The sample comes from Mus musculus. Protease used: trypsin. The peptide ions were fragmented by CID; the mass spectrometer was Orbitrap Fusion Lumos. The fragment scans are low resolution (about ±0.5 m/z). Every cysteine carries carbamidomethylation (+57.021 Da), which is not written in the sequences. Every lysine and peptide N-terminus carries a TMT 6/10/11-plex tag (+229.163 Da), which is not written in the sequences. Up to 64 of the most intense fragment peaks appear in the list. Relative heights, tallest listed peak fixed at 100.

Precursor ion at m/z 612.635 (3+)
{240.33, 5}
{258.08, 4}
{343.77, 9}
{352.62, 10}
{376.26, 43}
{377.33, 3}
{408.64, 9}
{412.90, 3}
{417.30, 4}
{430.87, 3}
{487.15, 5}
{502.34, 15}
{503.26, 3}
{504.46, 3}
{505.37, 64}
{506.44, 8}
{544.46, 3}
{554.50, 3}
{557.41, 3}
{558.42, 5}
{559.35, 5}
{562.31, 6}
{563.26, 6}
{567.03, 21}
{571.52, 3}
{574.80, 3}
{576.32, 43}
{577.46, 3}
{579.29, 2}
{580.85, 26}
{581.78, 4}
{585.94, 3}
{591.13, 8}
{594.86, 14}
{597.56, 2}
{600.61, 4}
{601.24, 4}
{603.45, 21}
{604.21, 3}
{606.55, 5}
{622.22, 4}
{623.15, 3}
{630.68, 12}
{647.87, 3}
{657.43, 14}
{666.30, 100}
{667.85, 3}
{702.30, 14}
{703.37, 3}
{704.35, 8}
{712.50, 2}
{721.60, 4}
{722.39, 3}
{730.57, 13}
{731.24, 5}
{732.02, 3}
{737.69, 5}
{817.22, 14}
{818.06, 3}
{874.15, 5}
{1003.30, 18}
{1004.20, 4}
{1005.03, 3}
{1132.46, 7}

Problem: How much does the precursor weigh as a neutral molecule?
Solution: 1834.883 Da, obtained as 3 × (m/z − 1.00728).

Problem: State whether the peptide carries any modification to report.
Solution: The answer is no.

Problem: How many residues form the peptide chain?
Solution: Its length is 12 residues.

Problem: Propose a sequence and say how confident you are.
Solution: EDEVDGEEQAEK
ID confidence: 0.99

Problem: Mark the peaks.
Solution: 666.30 (b_10^2), 505.37 (y_2), 576.32 (y_3), 376.26 (y_1), 567.03 (b_8^2), 1003.30 (b_7), 502.34 (b_7^2), 702.30 (b_4), 817.22 (b_5), 657.43 (b_10-H2O^2), 730.57 (y_11-H2O^2 or b_11^2), 630.68 (b_9^2), 352.62 (y_4^2), 704.35 (y_4), 506.44 (y_2 13C), 1132.46 (b_8), 1004.20 (b_7 13C), 577.46 (y_3 13C), 703.37 (b_4 13C), 818.06 (b_5 13C), 377.33 (y_1 13C)

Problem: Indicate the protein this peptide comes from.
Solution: Craniofacial development protein 1 (Cfdp1, O88271), residues 36 to 47.

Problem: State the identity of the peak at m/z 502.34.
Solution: Ion b_7^2 is the peak at m/z 502.34: the first 7 residues (EDEVDGE), charge 2+.

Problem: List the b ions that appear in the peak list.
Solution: b4, b5, b7, b8, b9 and b10.

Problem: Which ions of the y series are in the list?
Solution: y1, y2, y3 and y4.